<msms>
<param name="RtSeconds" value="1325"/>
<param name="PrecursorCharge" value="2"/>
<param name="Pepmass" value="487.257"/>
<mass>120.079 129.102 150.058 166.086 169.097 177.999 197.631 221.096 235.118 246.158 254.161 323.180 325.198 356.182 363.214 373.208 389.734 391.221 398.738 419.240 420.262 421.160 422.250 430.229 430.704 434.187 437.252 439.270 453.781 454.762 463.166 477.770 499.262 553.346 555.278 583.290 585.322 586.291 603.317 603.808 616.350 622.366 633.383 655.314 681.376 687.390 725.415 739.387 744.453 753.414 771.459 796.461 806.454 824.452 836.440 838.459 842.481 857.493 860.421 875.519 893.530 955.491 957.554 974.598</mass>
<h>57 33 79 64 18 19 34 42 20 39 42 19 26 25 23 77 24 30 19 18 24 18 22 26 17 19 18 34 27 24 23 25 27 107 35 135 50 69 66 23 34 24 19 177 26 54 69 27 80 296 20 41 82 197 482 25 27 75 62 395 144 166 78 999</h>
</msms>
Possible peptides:
1. HPRPPPAAM, probability 99%
Share of listed intensity explained: 30%; Residues whose order the peaks leave open: P6-A7
Interpreted peaks: [(836.440, "y8"), (753.414, "b7"), (824.452, "b8"), (583.290, "y6"), (150.058, "y1"), (373.208, "b3-H2O"), (725.415, "a7"), (585.322, "b5"), (221.096, "y2"), (796.461, "a8"), (391.221, "b3"), (739.387, "y7"), (235.118, "b2")]

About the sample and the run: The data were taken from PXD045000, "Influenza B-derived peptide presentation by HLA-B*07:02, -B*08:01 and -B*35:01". Derived from Homo sapiens. Cryomilled cell lysis, HLA-I immunoaffinity purification with W6/32, acid elution, RP-HPLC fractionation pooled into 9 pools, iRT peptides spiked; DDA LC-MS/MS on Q Exactive Plus. Sample details: strain: C1R.B*07:02; material: B-lymphoblastoid cells; genotype: transfected with HLA-B*07:02; treatment: uninfected; extract: HLA class I peptides immunopurified with W6/32 antibody; fraction: pool 7. No protease was added before measurement.